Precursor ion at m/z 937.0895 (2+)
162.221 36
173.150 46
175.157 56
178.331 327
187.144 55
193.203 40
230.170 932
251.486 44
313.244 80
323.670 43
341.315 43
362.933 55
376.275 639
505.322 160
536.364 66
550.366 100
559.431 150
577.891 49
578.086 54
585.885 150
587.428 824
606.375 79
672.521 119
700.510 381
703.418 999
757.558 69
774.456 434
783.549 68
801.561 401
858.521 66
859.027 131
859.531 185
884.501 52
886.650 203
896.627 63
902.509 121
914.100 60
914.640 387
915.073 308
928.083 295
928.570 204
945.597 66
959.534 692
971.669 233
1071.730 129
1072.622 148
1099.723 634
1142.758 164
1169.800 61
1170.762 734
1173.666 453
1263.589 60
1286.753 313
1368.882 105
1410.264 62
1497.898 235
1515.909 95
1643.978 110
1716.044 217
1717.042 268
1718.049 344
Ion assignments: 230.170 -> intact tag, 376.275 -> y1, 505.322 -> y2, 550.366 -> b6^2, 559.431 -> a1, 585.885 -> b7^2, 587.428 -> b1, 672.521 -> a2, 700.510 -> b2, 703.418 -> y4, 774.456 -> y5, 783.549 -> b3-H2O, 801.561 -> b3, 884.501 -> y6-H2O, 886.650 -> a4, 896.627 -> b4-H2O, 902.509 -> y6, 914.640 -> b4, 928.083 -> precursor-H2O^2, 928.570 -> precursor-NH3^2, 959.534 -> y7, 971.669 -> b5, 1071.730 -> a6, 1072.622 -> y8, 1099.723 -> b6, 1170.762 -> b7, 1173.666 -> y9, 1286.753 -> y10, 1497.898 -> b10
What it could be: {"[TMT6plex]-K[TMT6plex]ITIGQAPTEK[TMT6plex]": "very strong"}
Chemical formula: C76[13C]12H152N17[15N]3O23; Theoretical neutral mass: 1872.1653 Da; Precursor error: -0.4 ppm; Bond coverage: 9 of 10; Protein match: C-1-tetrahydrofolate synthase, cytoplasmic (MTHFD1, P11586); Position in protein: 543-553; Taxon: Homo sapiens; Neutral mass: 1872.164 Da; Stretches of unproven order: P8-T9

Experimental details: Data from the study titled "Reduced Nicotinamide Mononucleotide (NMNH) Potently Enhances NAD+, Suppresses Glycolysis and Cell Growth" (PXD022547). Taxon: Homo sapiens. The sample: material: cultured cells. Proteins were cut into peptides with trypsin. Instrument = Orbitrap Fusion Lumos; fragmentation = HCD.